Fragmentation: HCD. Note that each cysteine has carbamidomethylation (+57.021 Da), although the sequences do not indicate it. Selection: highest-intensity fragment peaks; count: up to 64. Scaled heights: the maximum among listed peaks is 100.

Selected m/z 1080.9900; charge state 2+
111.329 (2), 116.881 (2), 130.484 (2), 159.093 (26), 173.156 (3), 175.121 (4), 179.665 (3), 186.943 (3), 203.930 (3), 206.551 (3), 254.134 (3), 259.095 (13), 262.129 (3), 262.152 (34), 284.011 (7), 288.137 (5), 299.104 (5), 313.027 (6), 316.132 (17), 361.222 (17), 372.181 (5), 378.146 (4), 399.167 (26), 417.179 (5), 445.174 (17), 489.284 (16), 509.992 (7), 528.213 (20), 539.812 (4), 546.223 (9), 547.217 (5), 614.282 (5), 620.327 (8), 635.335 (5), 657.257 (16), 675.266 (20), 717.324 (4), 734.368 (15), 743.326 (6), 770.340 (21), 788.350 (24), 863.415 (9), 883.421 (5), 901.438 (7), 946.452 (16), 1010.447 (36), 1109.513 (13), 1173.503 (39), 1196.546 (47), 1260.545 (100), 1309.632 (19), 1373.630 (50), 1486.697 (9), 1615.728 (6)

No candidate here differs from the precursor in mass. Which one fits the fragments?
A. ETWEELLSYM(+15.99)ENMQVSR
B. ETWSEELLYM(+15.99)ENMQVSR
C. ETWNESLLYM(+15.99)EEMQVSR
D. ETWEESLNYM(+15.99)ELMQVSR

A

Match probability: 98%
Interpreted peaks:
| m/z | ion |
|---|---|
| 175.121 | y1 |
| 262.152 | y2 |
| 361.222 | y3 |
| 489.284 | y4 |
| 620.327 | y5 |
| 734.368 | y6 |
| 863.415 | y7 |
| 1010.447 | y8 |
| 1173.503 | y9 |
| 1260.545 | y10 |
| 1373.630 | y11 |
| 1486.697 | y12 |
| 417.179 | b3 |
| 546.223 | b4 |
| 675.266 | b5 |
| 788.350 | b6 |
| 901.438 | b7 |
| 946.452 | y8-CH4SO |
| 1109.513 | y9-CH4SO |
| 1196.546 | y10-CH4SO |
| 1309.632 | y11-CH4SO |
| 399.167 | b3-H2O |
| 528.213 | b4-H2O |
| 657.257 | b5-H2O |
| 770.340 | b6-H2O |
| 883.421 | b7-H2O |
| 259.095 | int(EE) |
| 288.137 | int(TW) |
| 316.132 | int(WE) |
| 372.181 | int(EEL) |
| 445.174 | int(WEE) |
| 159.093 | immonium W |